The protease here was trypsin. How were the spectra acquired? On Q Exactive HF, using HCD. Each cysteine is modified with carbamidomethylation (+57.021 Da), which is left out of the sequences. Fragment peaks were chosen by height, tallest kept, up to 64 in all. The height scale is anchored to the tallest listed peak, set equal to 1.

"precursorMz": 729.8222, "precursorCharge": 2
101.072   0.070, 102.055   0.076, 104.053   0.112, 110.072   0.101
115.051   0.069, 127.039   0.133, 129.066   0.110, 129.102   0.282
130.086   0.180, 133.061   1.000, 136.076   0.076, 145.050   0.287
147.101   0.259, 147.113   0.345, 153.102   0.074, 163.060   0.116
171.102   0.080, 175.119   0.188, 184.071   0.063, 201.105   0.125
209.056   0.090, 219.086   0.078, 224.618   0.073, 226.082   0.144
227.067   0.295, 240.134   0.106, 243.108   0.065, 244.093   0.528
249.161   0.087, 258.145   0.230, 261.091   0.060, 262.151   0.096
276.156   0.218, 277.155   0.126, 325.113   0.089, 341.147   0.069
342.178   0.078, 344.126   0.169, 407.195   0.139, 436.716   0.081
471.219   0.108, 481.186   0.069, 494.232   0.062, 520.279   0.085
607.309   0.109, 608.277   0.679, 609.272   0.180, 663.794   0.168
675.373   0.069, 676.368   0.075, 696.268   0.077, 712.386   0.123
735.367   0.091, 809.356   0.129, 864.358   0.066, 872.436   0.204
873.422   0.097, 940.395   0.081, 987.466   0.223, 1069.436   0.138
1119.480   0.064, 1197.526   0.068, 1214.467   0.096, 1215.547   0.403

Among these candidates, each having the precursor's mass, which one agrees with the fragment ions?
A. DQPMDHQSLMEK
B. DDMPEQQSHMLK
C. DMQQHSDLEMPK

A, peptide DQPMDHQSLMEK.

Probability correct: 99%
Fragment annotation: 101.072: imm(Q); 102.055: imm(E); 104.053: imm(M); 110.072: imm(H); 129.102: y1-H2O; 130.086: y1-NH3; 147.113: y1; 226.082: b2-H2O; 227.067: b2-NH3; 244.093: b2; 258.145: y2-H2O; 261.091: int ME; 276.156: y2; 341.147: b3; 344.126: int PMD; 407.195: y3; 436.716: y7++; 481.186: int PMDH; 494.232: y8++; 520.279: y4; 607.309: y5; 608.277: y10++; 663.794: y11-NH3++; 735.367: y6; 872.436: y7; 987.466: y8; 1197.526: y10-H2O; 1215.547: y10